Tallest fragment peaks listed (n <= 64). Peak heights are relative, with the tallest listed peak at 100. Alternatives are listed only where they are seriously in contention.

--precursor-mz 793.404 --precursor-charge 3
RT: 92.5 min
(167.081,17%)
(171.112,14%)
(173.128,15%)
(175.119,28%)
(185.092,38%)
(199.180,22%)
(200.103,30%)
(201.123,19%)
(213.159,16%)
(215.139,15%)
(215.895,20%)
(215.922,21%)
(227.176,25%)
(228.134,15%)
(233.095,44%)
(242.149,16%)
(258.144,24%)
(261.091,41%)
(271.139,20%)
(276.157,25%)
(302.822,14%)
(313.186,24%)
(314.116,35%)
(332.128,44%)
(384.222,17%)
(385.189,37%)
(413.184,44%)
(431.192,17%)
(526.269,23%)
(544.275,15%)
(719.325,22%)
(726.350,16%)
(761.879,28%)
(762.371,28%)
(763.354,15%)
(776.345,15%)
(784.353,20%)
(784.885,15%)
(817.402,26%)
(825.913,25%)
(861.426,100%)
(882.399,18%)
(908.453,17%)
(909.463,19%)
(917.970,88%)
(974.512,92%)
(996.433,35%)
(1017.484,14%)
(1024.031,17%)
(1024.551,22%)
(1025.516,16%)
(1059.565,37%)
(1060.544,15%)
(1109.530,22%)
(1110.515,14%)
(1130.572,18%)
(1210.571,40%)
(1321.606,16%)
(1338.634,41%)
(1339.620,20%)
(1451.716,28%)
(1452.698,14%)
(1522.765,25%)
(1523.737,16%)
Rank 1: EMAVLIAQALQTINYGRDDEK (very high, 99%)
Modifications: none; Formula: C102H168N28O35S; Theoretical neutral mass: 2377.1948 Da; Share of listed intensity explained: 72%; Bonds covered: 15 of 20; Species: Mus musculus; Precursor neutral mass: 2377.190 Da
Labelled peaks: 171.112 int(AV), 199.180 int(LI-28), 200.103 int(AQ), 213.159 int(VL), 215.139 int(TI), 227.176 int(LI), 228.134 int(IN), 233.095 a2, 242.149 int(LQ), 258.144 y2-18, 261.091 b2, 271.139 int(AQA), 276.157 y2, 313.186 int(IAQ), 314.116 b3-18, 332.128 b3, 384.222 int(IAQA), 413.184 b4-18, 431.192 b4, 526.269 b5-18, 544.275 b5, 719.325 y6, 726.350 y12^2+, 761.879 y13^2+, 817.402 y14-17^2+, 825.913 y14^2+, 861.426 y15^2+, 882.399 y7, 909.463 y16-17^2+, 917.970 y16^2+, 974.512 y17^2+, 996.433 y8, 1024.031 y18^2+, 1059.565 y19^2+, 1109.530 y9, 1210.571 y10, 1321.606 y11-17, 1338.634 y11, 1451.716 y12, 1522.765 y13

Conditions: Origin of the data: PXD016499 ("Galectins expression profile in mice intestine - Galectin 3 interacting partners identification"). Sample: Mus musculus. Protease used: trypsin. Spectra were acquired by HCD fragmentation.